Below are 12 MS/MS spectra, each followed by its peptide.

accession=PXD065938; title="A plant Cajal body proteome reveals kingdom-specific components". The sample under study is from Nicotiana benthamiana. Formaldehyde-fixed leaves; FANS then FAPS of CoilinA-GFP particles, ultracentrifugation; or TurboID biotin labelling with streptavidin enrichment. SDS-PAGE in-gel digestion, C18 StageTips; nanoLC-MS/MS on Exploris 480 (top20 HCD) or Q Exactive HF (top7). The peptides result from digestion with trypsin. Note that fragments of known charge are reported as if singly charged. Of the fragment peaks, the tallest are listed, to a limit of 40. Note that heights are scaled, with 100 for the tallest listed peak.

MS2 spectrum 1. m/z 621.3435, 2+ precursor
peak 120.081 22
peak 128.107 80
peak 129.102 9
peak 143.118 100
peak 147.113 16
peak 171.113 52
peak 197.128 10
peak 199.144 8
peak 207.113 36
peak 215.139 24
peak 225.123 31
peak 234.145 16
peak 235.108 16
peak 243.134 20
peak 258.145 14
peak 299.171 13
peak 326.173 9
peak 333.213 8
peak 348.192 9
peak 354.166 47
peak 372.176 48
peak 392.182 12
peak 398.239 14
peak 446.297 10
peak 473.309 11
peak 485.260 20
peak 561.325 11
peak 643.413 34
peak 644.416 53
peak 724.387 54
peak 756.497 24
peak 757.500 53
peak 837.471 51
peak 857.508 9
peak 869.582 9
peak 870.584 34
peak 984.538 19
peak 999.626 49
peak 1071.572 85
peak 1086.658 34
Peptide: AVSFLYDLVSK [confident]
Theoretical neutral mass: 1240.6703 Da
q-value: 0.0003
Explained peaks:
peak 120.081 22 = imm. F
peak 128.107 80 = ?
peak 129.102 9 = y1-H2O
peak 143.118 100 = a2
peak 147.113 16 = y1
peak 171.113 52 = b2
peak 197.128 10 = ?
peak 199.144 8 = ?
peak 207.113 36 = ?
peak 215.139 24 = ?
peak 225.123 31 = ?
peak 234.145 16 = y2
peak 235.108 16 = ?
peak 243.134 20 = ?
peak 258.145 14 = b3
peak 299.171 13 = ?
peak 326.173 9 = ?
peak 333.213 8 = y3
peak 348.192 9 = int. SFL
peak 354.166 47 = ?
peak 372.176 48 = ?
peak 392.182 12 = int. LYD
peak 398.239 14 = ?
peak 446.297 10 = y4
peak 473.309 11 = ?
peak 485.260 20 = ?
peak 561.325 11 = y5
peak 643.413 34 = ?
peak 644.416 53 = ?
peak 724.387 54 = y6
peak 756.497 24 = ?
peak 757.500 53 = ?
peak 837.471 51 = y7
peak 857.508 9 = ?
peak 869.582 9 = ?
peak 870.584 34 = ?
peak 984.538 19 = y8
peak 999.626 49 = ?
peak 1071.572 85 = y9
peak 1086.658 34 = ?

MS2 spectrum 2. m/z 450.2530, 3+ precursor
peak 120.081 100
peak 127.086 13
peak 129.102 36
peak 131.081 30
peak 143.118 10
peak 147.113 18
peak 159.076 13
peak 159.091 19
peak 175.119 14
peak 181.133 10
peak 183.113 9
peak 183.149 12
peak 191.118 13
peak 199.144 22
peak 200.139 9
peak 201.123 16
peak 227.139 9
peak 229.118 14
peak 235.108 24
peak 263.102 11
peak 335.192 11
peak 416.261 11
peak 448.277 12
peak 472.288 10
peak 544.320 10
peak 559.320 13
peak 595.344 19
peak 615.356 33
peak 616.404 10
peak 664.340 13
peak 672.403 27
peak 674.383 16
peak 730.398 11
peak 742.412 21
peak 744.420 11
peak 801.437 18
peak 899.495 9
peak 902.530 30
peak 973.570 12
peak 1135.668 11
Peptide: LDFAGTQVEIKK [fairly confident]
Theoretical neutral mass: 1347.7398 Da
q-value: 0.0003
Explained peaks:
peak 120.081 100 = imm. F
peak 127.086 13 = ?
peak 129.102 36 = y1-H2O
peak 131.081 30 = ?
peak 143.118 10 = ?
peak 147.113 18 = y1
peak 159.076 13 = ?
peak 159.091 19 = ?
peak 175.119 14 = ?
peak 181.133 10 = ?
peak 183.113 9 = ?
peak 183.149 12 = ?
peak 191.118 13 = ?
peak 199.144 22 = ?
peak 200.139 9 = ?
peak 201.123 16 = a2
peak 227.139 9 = ?
peak 229.118 14 = b2
peak 235.108 24 = ?
peak 263.102 11 = ?
peak 335.192 11 = ?
peak 416.261 11 = ?
peak 448.277 12 = ?
peak 472.288 10 = ?
peak 544.320 10 = ?
peak 559.320 13 = ?
peak 595.344 19 = ?
peak 615.356 33 = ?
peak 616.404 10 = y5
peak 664.340 13 = ?
peak 672.403 27 = ?
peak 674.383 16 = ?
peak 730.398 11 = ?
peak 742.412 21 = ?
peak 744.420 11 = ?
peak 801.437 18 = ?
peak 899.495 9 = ?
peak 902.530 30 = y8
peak 973.570 12 = y9
peak 1135.668 11 = ?

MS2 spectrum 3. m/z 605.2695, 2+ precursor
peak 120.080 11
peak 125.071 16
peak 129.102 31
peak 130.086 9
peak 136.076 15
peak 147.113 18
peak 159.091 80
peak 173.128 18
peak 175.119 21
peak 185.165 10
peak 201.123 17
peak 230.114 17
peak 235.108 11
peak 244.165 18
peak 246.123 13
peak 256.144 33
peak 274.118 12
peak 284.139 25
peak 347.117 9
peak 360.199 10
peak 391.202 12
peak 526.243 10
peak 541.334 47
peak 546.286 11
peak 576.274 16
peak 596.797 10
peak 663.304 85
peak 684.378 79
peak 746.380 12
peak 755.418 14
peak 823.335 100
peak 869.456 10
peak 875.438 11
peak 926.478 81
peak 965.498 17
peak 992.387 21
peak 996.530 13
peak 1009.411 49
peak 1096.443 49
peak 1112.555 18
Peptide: ISWC(+57.02)SSEANR [confident]
Theoretical neutral mass: 1208.5244 Da
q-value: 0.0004
Explained peaks:
peak 120.080 11 = ?
peak 125.071 16 = ?
peak 129.102 31 = ?
peak 130.086 9 = ?
peak 136.076 15 = ?
peak 147.113 18 = ?
peak 159.091 80 = imm. W
peak 173.128 18 = a2
peak 175.119 21 = y1
peak 185.165 10 = ?
peak 201.123 17 = b2
peak 230.114 17 = ?
peak 235.108 11 = ?
peak 244.165 18 = ?
peak 246.123 13 = int. SW-CO
peak 256.144 33 = ?
peak 274.118 12 = int. SW
peak 284.139 25 = ?
peak 347.117 9 = int. WC(+57.02)
peak 360.199 10 = y3
peak 391.202 12 = ?
peak 526.243 10 = ?
peak 541.334 47 = ?
peak 546.286 11 = ?
peak 576.274 16 = y5
peak 596.797 10 = ?
peak 663.304 85 = y6
peak 684.378 79 = ?
peak 746.380 12 = ?
peak 755.418 14 = ?
peak 823.335 100 = y7
peak 869.456 10 = ?
peak 875.438 11 = ?
peak 926.478 81 = ?
peak 965.498 17 = ?
peak 992.387 21 = y8-NH3
peak 996.530 13 = ?
peak 1009.411 49 = y8
peak 1096.443 49 = y9
peak 1112.555 18 = ?

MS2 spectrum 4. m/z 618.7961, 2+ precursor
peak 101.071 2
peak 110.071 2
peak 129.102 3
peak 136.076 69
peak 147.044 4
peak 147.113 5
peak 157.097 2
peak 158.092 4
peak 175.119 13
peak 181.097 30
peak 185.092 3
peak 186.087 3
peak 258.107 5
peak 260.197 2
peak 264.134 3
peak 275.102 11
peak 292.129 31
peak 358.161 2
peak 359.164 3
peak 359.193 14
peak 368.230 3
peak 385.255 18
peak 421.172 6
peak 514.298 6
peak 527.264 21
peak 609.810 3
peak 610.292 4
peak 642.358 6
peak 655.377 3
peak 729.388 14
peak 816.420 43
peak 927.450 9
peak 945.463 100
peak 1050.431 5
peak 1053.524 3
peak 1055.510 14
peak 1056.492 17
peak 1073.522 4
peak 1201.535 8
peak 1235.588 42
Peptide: YQESSQEPIR [confident]
Theoretical neutral mass: 1235.5782 Da
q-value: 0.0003
Explained peaks:
peak 101.071 2 = imm. Q
peak 110.071 2 = ?
peak 129.102 3 = ?
peak 136.076 69 = imm. Y
peak 147.044 4 = ?
peak 147.113 5 = ?
peak 157.097 2 = ?
peak 158.092 4 = y1-NH3
peak 175.119 13 = y1
peak 181.097 30 = ?
peak 185.092 3 = ?
peak 186.087 3 = ?
peak 258.107 5 = int. QE
peak 260.197 2 = ?
peak 264.134 3 = a2
peak 275.102 11 = b2-NH3
peak 292.129 31 = b2
peak 358.161 2 = ?
peak 359.164 3 = ?
peak 359.193 14 = ?
peak 368.230 3 = y3-NH3
peak 385.255 18 = y3
peak 421.172 6 = b3
peak 514.298 6 = y4
peak 527.264 21 = ?
peak 609.810 3 = ?
peak 610.292 4 = ?
peak 642.358 6 = y5
peak 655.377 3 = ?
peak 729.388 14 = y6
peak 816.420 43 = y7
peak 927.450 9 = y8-H2O
peak 945.463 100 = y8
peak 1050.431 5 = ?
peak 1053.524 3 = ?
peak 1055.510 14 = y9-H2O
peak 1056.492 17 = y9-NH3
peak 1073.522 4 = y9
peak 1201.535 8 = ?
peak 1235.588 42 = ?

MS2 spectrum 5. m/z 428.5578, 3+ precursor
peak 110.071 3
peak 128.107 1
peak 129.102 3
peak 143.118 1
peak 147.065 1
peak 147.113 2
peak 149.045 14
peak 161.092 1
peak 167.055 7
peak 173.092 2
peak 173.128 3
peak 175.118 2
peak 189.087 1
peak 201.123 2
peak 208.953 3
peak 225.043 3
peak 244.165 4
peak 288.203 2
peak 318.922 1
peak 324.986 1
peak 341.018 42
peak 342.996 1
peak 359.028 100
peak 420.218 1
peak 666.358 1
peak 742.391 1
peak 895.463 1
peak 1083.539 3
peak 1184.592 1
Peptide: VTSTTQGEHVPK [fairly confident]
Theoretical neutral mass: 1282.6517 Da
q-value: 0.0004
Explained peaks:
peak 110.071 3 = imm. H
peak 128.107 1 = ?
peak 129.102 3 = y1-H2O
peak 143.118 1 = ?
peak 147.065 1 = ?
peak 147.113 2 = y1
peak 149.045 14 = ?
peak 161.092 1 = ?
peak 167.055 7 = ?
peak 173.092 2 = ?
peak 173.128 3 = a2
peak 175.118 2 = ?
peak 189.087 1 = ?
peak 201.123 2 = b2
peak 208.953 3 = ?
peak 225.043 3 = ?
peak 244.165 4 = y2
peak 288.203 2 = ?
peak 318.922 1 = ?
peak 324.986 1 = ?
peak 341.018 42 = ?
peak 342.996 1 = ?
peak 359.028 100 = ?
peak 420.218 1 = ?
peak 666.358 1 = y6
peak 742.391 1 = ?
peak 895.463 1 = y8
peak 1083.539 3 = y10
peak 1184.592 1 = y11

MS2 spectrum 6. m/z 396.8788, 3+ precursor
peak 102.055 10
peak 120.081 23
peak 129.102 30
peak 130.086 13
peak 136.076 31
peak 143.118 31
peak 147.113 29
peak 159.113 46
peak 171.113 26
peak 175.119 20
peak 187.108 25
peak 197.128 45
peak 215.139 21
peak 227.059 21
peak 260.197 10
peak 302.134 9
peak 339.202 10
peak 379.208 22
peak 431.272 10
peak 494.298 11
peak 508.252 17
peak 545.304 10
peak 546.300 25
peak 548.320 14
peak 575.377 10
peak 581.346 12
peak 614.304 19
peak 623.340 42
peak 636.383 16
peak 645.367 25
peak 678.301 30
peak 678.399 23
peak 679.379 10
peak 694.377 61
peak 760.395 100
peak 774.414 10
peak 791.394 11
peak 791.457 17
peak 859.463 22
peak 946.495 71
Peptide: ELSVDVDKQR [confident]
Theoretical neutral mass: 1187.6146 Da
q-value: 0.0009
Explained peaks:
peak 102.055 10 = a1
peak 120.081 23 = ?
peak 129.102 30 = ?
peak 130.086 13 = ?
peak 136.076 31 = ?
peak 143.118 31 = ?
peak 147.113 29 = ?
peak 159.113 46 = ?
peak 171.113 26 = ?
peak 175.119 20 = y1
peak 187.108 25 = ?
peak 197.128 45 = ?
peak 215.139 21 = a2
peak 227.059 21 = ?
peak 260.197 10 = ?
peak 302.134 9 = int. SVD
peak 339.202 10 = ?
peak 379.208 22 = ?
peak 431.272 10 = y3
peak 494.298 11 = ?
peak 508.252 17 = ?
peak 545.304 10 = ?
peak 546.300 25 = y4
peak 548.320 14 = ?
peak 575.377 10 = ?
peak 581.346 12 = ?
peak 614.304 19 = ?
peak 623.340 42 = ?
peak 636.383 16 = ?
peak 645.367 25 = y5
peak 678.301 30 = ?
peak 678.399 23 = ?
peak 679.379 10 = ?
peak 694.377 61 = ?
peak 760.395 100 = y6
peak 774.414 10 = ?
peak 791.394 11 = ?
peak 791.457 17 = ?
peak 859.463 22 = y7
peak 946.495 71 = y8

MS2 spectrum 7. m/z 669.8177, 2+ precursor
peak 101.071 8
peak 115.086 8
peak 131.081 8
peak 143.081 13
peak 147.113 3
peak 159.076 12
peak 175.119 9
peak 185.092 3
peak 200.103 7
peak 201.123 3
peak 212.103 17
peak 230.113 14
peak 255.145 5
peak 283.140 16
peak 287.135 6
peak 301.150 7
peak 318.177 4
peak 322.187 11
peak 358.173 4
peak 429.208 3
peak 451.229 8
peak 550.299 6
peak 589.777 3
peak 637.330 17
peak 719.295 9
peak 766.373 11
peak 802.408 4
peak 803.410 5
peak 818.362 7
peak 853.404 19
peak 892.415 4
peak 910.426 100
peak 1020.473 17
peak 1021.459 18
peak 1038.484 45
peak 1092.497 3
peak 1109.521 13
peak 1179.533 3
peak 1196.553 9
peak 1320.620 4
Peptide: AASAQGSESVEFR [confident]
Theoretical neutral mass: 1337.6212 Da
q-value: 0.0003
Explained peaks:
peak 101.071 8 = imm. Q
peak 115.086 8 = a2
peak 131.081 8 = int. AS-CO
peak 143.081 13 = b2
peak 147.113 3 = ?
peak 159.076 12 = int. AS
peak 175.119 9 = y1
peak 185.092 3 = ?
peak 200.103 7 = int. AQ
peak 201.123 3 = ?
peak 212.103 17 = b3-H2O
peak 230.113 14 = b3
peak 255.145 5 = ?
peak 283.140 16 = b4-H2O
peak 287.135 6 = int. SAQ
peak 301.150 7 = b4
peak 318.177 4 = ?
peak 322.187 11 = y2
peak 358.173 4 = int. ASAQ
peak 429.208 3 = b5
peak 451.229 8 = y3
peak 550.299 6 = y4
peak 589.777 3 = y11-H2O²⁺
peak 637.330 17 = y5
peak 719.295 9 = ?
peak 766.373 11 = y6
peak 802.408 4 = ?
peak 803.410 5 = ?
peak 818.362 7 = ?
peak 853.404 19 = y7
peak 892.415 4 = y8-H2O
peak 910.426 100 = y8
peak 1020.473 17 = y9-H2O
peak 1021.459 18 = y9-NH3
peak 1038.484 45 = y9
peak 1092.497 3 = y10-NH3
peak 1109.521 13 = y10
peak 1179.533 3 = y11-NH3
peak 1196.553 9 = y11
peak 1320.620 4 = ?

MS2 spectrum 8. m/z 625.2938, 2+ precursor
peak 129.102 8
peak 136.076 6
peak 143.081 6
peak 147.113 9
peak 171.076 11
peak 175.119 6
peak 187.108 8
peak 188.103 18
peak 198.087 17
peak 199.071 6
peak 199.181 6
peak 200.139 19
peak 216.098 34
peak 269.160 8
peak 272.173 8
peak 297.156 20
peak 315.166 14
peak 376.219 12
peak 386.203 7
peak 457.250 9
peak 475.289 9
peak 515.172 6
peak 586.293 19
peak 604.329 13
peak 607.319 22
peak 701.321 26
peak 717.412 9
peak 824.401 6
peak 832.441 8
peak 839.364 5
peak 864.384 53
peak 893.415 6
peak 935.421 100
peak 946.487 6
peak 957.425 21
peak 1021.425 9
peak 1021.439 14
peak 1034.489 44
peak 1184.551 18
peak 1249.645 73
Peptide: NTVAYDEGQPR [confident]
Theoretical neutral mass: 1248.5735 Da
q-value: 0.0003
Explained peaks:
peak 129.102 8 = ?
peak 136.076 6 = imm. Y
peak 143.081 6 = ?
peak 147.113 9 = ?
peak 171.076 11 = ?
peak 175.119 6 = y1
peak 187.108 8 = ?
peak 188.103 18 = a2
peak 198.087 17 = b2-H2O
peak 199.071 6 = b2-NH3
peak 199.181 6 = ?
peak 200.139 19 = ?
peak 216.098 34 = b2
peak 269.160 8 = ?
peak 272.173 8 = y2
peak 297.156 20 = b3-H2O
peak 315.166 14 = b3
peak 376.219 12 = ?
peak 386.203 7 = b4
peak 457.250 9 = y4
peak 475.289 9 = ?
peak 515.172 6 = ?
peak 586.293 19 = y5
peak 604.329 13 = ?
peak 607.319 22 = ?
peak 701.321 26 = y6
peak 717.412 9 = ?
peak 824.401 6 = ?
peak 832.441 8 = ?
peak 839.364 5 = ?
peak 864.384 53 = y7
peak 893.415 6 = ?
peak 935.421 100 = y8
peak 946.487 6 = ?
peak 957.425 21 = ?
peak 1021.425 9 = ?
peak 1021.439 14 = ?
peak 1034.489 44 = y9
peak 1184.551 18 = ?
peak 1249.645 73 = ?

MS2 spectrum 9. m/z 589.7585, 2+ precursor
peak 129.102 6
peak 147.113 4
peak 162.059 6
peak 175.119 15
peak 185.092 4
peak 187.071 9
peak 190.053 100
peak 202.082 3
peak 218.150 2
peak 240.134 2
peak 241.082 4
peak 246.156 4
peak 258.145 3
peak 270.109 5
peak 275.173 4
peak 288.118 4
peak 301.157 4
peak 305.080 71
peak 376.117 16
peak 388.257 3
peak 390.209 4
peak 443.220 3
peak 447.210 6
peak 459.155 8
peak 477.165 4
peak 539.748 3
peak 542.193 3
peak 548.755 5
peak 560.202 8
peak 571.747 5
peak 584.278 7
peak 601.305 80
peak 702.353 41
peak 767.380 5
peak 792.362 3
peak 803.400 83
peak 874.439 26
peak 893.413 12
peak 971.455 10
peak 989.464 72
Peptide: (+42.01)-M(+15.99)DATTPNSQR [confident]
Theoretical neutral mass: 1177.5034 Da
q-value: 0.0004
Explained peaks:
peak 129.102 6 = ?
peak 147.113 4 = ?
peak 162.059 6 = a1
peak 175.119 15 = y1
peak 185.092 4 = ?
peak 187.071 9 = int. DA
peak 190.053 100 = b1
peak 202.082 3 = int. NS
peak 218.150 2 = ?
peak 240.134 2 = ?
peak 241.082 4 = b2-CH4SO
peak 246.156 4 = ?
peak 258.145 3 = ?
peak 270.109 5 = int. DAT-H2O
peak 275.173 4 = ?
peak 288.118 4 = int. DAT
peak 301.157 4 = y5²⁺
peak 305.080 71 = b2
peak 376.117 16 = b3
peak 388.257 3 = ?
peak 390.209 4 = y3
peak 443.220 3 = ?
peak 447.210 6 = ?
peak 459.155 8 = b4-H2O
peak 477.165 4 = b4
peak 539.748 3 = ?
peak 542.193 3 = ?
peak 548.755 5 = ?
peak 560.202 8 = b5-H2O
peak 571.747 5 = ?
peak 584.278 7 = y5-NH3
peak 601.305 80 = y5
peak 702.353 41 = y6
peak 767.380 5 = ?
peak 792.362 3 = ?
peak 803.400 83 = y7
peak 874.439 26 = y8
peak 893.413 12 = ?
peak 971.455 10 = y9-H2O
peak 989.464 72 = y9

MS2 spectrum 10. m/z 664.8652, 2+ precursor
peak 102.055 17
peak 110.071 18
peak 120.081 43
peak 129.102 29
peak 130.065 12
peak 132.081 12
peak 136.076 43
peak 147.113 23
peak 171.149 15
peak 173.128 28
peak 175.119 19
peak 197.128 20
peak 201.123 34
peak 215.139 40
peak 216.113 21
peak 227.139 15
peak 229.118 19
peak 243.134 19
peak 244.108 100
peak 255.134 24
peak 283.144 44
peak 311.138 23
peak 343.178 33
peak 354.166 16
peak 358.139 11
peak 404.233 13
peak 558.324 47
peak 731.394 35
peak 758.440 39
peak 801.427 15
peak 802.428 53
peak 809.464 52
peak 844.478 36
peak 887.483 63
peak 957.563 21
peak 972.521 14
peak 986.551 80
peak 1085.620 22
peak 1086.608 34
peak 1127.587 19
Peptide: GWVVESLPNSLK [confident]
Theoretical neutral mass: 1327.7136 Da
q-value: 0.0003
Explained peaks:
peak 102.055 17 = imm. E
peak 110.071 18 = ?
peak 120.081 43 = ?
peak 129.102 29 = y1-H2O
peak 130.065 12 = ?
peak 132.081 12 = ?
peak 136.076 43 = ?
peak 147.113 23 = y1
peak 171.149 15 = ?
peak 173.128 28 = ?
peak 175.119 19 = ?
peak 197.128 20 = ?
peak 201.123 34 = ?
peak 215.139 40 = ?
peak 216.113 21 = a2
peak 227.139 15 = ?
peak 229.118 19 = ?
peak 243.134 19 = ?
peak 244.108 100 = b2
peak 255.134 24 = ?
peak 283.144 44 = ?
peak 311.138 23 = ?
peak 343.178 33 = b3
peak 354.166 16 = ?
peak 358.139 11 = ?
peak 404.233 13 = ?
peak 558.324 47 = y5
peak 731.394 35 = ?
peak 758.440 39 = y7
peak 801.427 15 = ?
peak 802.428 53 = ?
peak 809.464 52 = ?
peak 844.478 36 = ?
peak 887.483 63 = y8
peak 957.563 21 = ?
peak 972.521 14 = ?
peak 986.551 80 = y9
peak 1085.620 22 = y10
peak 1086.608 34 = ?
peak 1127.587 19 = ?

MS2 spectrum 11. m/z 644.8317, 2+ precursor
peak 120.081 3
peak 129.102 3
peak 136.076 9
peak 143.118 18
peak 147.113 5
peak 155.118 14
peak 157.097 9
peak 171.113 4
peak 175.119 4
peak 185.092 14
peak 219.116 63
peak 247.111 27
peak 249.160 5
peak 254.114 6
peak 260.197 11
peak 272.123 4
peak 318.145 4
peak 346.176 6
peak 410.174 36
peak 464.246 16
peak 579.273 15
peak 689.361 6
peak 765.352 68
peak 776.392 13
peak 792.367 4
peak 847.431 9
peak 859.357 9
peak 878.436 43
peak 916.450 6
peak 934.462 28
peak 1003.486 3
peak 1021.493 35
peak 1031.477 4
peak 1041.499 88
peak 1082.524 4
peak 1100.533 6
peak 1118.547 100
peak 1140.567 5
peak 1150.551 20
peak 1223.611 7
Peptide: GLPSSASWQDLK [confident]
Theoretical neutral mass: 1287.6459 Da
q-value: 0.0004
Explained peaks:
peak 120.081 3 = ?
peak 129.102 3 = y1-H2O
peak 136.076 9 = ?
peak 143.118 18 = a2
peak 147.113 5 = y1
peak 155.118 14 = ?
peak 157.097 9 = ?
peak 171.113 4 = b2
peak 175.119 4 = ?
peak 185.092 14 = ?
peak 219.116 63 = ?
peak 247.111 27 = ?
peak 249.160 5 = ?
peak 254.114 6 = int. PSS-H2O
peak 260.197 11 = y2
peak 272.123 4 = int. PSS
peak 318.145 4 = ?
peak 346.176 6 = ?
peak 410.174 36 = ?
peak 464.246 16 = ?
peak 579.273 15 = ?
peak 689.361 6 = y5
peak 765.352 68 = ?
peak 776.392 13 = y6
peak 792.367 4 = ?
peak 847.431 9 = y7
peak 859.357 9 = ?
peak 878.436 43 = ?
peak 916.450 6 = y8-H2O
peak 934.462 28 = y8
peak 1003.486 3 = y9-H2O
peak 1021.493 35 = y9
peak 1031.477 4 = ?
peak 1041.499 88 = ?
peak 1082.524 4 = ?
peak 1100.533 6 = y10-H2O
peak 1118.547 100 = y10
peak 1140.567 5 = ?
peak 1150.551 20 = ?
peak 1223.611 7 = ?

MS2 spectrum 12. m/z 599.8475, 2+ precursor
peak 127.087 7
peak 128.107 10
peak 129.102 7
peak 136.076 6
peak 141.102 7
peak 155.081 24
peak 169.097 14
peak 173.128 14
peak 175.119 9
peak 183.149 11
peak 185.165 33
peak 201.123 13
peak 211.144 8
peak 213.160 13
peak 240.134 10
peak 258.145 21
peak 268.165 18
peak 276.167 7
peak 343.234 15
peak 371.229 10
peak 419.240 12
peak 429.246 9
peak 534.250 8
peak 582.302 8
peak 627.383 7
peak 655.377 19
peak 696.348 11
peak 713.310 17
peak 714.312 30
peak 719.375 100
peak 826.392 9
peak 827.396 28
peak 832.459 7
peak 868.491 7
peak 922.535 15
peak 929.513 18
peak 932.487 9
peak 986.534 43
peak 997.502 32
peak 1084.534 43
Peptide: VLGPLPSQM(+15.99)LK [fairly confident]
Theoretical neutral mass: 1197.6791 Da
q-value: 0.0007
Explained peaks:
peak 127.087 7 = ?
peak 128.107 10 = ?
peak 129.102 7 = y1-H2O
peak 136.076 6 = ?
peak 141.102 7 = ?
peak 155.081 24 = ?
peak 169.097 14 = ?
peak 173.128 14 = ?
peak 175.119 9 = ?
peak 183.149 11 = ?
peak 185.165 33 = a2
peak 201.123 13 = ?
peak 211.144 8 = ?
peak 213.160 13 = b2
peak 240.134 10 = ?
peak 258.145 21 = ?
peak 268.165 18 = int. LGP
peak 276.167 7 = ?
peak 343.234 15 = y3-CH4SO
peak 371.229 10 = ?
peak 419.240 12 = ?
peak 429.246 9 = ?
peak 534.250 8 = ?
peak 582.302 8 = ?
peak 627.383 7 = ?
peak 655.377 19 = y6-CH4SO
peak 696.348 11 = ?
peak 713.310 17 = ?
peak 714.312 30 = ?
peak 719.375 100 = y6
peak 826.392 9 = ?
peak 827.396 28 = ?
peak 832.459 7 = y7
peak 868.491 7 = ?
peak 922.535 15 = y9-CH4SO
peak 929.513 18 = y8
peak 932.487 9 = ?
peak 986.534 43 = y9
peak 997.502 32 = ?
peak 1084.534 43 = ?